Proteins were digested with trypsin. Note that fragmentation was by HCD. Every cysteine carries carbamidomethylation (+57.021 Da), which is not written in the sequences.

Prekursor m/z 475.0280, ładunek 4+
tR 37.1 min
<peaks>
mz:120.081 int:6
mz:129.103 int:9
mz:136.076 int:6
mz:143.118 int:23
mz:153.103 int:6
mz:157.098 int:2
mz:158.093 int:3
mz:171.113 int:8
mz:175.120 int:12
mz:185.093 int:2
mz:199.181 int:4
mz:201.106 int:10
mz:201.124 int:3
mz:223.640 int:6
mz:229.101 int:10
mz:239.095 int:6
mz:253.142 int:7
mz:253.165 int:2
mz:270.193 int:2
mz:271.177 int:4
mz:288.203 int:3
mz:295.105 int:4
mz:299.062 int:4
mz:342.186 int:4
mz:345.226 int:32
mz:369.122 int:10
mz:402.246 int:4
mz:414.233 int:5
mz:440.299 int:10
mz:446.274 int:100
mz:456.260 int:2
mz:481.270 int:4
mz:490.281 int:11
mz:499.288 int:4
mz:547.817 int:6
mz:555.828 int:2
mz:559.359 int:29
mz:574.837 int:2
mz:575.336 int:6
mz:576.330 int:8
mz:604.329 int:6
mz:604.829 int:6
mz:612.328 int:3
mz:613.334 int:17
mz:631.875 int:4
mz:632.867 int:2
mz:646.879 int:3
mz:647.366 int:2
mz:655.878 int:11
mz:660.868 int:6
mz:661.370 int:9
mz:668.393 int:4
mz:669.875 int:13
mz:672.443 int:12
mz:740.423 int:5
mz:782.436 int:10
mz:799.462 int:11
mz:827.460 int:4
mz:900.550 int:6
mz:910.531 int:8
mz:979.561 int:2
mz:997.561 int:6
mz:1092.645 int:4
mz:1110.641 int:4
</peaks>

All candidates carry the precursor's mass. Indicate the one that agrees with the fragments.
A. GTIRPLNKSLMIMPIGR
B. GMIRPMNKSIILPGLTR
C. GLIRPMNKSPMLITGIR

Option C, GLIRPMNKSPMLITGIR. Matches among the b and y ions: 2 for A, 3 for B and 19 for C.

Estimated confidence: very high
Fragment annotation: 143.118 is a2 | 153.103 is b2-H2O | 157.098 is int SP-CO | 158.093 is y1-NH3 | 171.113 is b2 | 175.120 is y1 | 185.093 is int SP | 201.106 is int PM-CO | 223.640 is y4^2 | 229.101 is int PM | 270.193 is y2-H2O | 271.177 is y2-NH3 | 288.203 is y2 | 342.186 is int PML | 345.226 is y3 | 402.246 is y7^2 | 440.299 is b4 | 446.274 is y4 | 490.281 is b9-H2O^2 | 499.288 is b9^2 | 547.817 is b10^2 | 559.359 is y5 | 576.330 is y15^3 | 604.329 is b11-H2O^2 | 604.829 is b11-H2O^2+i | 613.334 is b11^2 | 660.868 is b12-H2O^2 | 668.393 is b6 | 669.875 is b12^2 | 672.443 is y6 | 782.436 is b7 | 910.531 is b8 | 979.561 is b9-H2O | 997.561 is b9